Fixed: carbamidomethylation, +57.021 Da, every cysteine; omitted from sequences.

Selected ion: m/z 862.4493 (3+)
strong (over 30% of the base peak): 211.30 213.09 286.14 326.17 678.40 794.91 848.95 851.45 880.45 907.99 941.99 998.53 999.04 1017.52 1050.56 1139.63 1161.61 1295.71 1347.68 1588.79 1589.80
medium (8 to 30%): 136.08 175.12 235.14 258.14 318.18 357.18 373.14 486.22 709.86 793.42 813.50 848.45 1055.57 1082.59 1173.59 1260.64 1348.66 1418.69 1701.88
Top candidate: GDIAEGDIILGLASSGVHSN(+0.98)GFSLVR
Probability correct: 0.98
Modified residues: deamidation on N20 | Formula: C112H181N31O39 | Intensity explained: 55% | Source protein: Phosphoribosylformylglycinamidine cyclo-ligase (purM, Q57E30) | Protein's organism: Brucella abortus | Observed mass: 2584.326 Da | Stretches of unproven order: G1-I3, G6-I8, G11-L12, G16-V17, G21-V25
Explained peaks:
mz,ion
175.12,y1
258.14,a3
286.14,b3
357.18,b4
373.14,int AEGD
486.22,b5
678.40,y6
709.86,y14 2+
793.42,y7
794.91,y16 2+
851.45,y17 2+
880.45,y8
907.99,y18 2+
1017.52,y9
1050.56,y21 2+
1173.59,y11
1260.64,y12
1347.68,y13
1418.69,y14
1588.79,y16
1589.80,y16 iso1
1701.88,y17

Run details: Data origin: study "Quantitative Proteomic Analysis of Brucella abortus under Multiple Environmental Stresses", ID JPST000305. Sample from Brucella abortus. Conditions of this sample: strain: 104-M; material: cells. The protease here was trypsin. Acquired on Q Exactive.